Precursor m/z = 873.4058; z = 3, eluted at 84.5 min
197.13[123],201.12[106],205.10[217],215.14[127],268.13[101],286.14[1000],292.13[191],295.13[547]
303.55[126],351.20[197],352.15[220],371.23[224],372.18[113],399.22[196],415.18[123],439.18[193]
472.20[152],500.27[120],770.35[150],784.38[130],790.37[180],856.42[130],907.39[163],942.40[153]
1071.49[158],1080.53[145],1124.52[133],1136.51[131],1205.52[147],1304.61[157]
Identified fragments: 295.13: y2+ +FE; 352.15: y3+ +G; 439.18: y4+ +S; 907.39: y8+; 286.14: b3+ +GVE; 399.22: b4+ +I; 268.13: b3-H2O+; 371.23: a4+; 201.12: internal-LS; 205.10: internal-GF; 292.13: internal-SGF
Proposed peptide: GVEIEGPLSAETNWDIAHM(+15.99)ISGFE
P(correct): 0.90
Mods: oxidation on M19; Precursor mass error: -1.9 ppm; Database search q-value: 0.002; Protein: Proteasome subunit beta type-4 (PSMB4, Q3T108); Precursor neutral mass: 2617.196 Da; Order taken from the database: G1-E3, E5-I16, A17-I20, F23-E24

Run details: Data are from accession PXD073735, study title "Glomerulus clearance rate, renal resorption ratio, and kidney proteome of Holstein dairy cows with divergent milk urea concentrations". The sample was prepared from Bos taurus. Sample conditions: strain: German Holstein; material: kidney cortex and medulla; medium: total mixed ration, 15% crude protein. Proteolysis: trypsin. Run on Q Exactive HF.